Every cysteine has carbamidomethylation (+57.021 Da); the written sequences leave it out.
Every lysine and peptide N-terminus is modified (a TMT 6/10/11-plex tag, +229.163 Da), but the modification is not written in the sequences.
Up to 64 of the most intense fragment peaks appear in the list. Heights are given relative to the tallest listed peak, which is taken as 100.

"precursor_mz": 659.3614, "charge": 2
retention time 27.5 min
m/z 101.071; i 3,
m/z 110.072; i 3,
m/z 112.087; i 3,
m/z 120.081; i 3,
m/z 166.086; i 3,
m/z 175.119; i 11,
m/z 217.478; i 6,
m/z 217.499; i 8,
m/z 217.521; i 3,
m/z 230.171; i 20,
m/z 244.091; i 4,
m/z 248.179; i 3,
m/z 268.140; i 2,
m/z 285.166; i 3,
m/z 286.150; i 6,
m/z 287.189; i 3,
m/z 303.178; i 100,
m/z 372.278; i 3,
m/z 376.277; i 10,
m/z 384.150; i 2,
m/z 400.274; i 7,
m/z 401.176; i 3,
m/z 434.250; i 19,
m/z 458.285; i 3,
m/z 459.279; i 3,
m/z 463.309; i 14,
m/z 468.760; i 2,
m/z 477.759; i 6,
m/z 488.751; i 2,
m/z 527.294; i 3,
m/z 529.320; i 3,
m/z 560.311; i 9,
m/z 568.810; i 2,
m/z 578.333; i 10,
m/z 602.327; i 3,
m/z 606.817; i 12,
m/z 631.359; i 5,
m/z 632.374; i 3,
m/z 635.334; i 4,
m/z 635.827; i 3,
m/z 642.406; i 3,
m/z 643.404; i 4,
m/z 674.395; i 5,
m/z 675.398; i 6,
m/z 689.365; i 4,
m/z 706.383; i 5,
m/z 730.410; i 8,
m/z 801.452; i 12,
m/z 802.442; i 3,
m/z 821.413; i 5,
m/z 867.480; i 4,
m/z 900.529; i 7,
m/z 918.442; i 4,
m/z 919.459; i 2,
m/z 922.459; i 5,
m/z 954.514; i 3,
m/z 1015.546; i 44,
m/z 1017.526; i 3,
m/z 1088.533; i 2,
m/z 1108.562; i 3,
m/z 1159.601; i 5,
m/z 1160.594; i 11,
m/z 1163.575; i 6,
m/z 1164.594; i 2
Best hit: GICVAAVDQR
ID confidence: near certain, 99%
Close rivals: none close
PTMs: only the fixed ones | Share of listed intensity explained: 53% | Bonds covered: 8 of 9 | Protein match: Nidogen 1 (Nid1, F1LM84) | Organism: Rattus norvegicus | Order taken from the database: V4-A5
Fragment annotation: y1 = 175.12, y2 = 303.18, y8 = 918.44, b1 = 287.19, b2 = 400.27, b3 = 560.31, b5 = 730.41, b6 = 801.45, b7 = 900.53, b8 = 1015.55, y2-H2O = 285.17, y2-NH3 = 286.15, y3-NH3 = 401.18, a2 = 372.28, DQ internal = 244.09, imm(Q) = 101.07, imm(R-NH3) = 112.09, intact tag = 230.17

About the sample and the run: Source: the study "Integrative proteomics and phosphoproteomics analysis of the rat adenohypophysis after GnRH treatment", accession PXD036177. The material is from Rattus norvegicus. Recorded for this sample: material: adenohypophysis; multiplexed conditions: negative control and GnRH (gonadorelin) treated. The enzyme used for digestion was trypsin. Mass spectrometer Q Exactive HF, fragmentation HCD.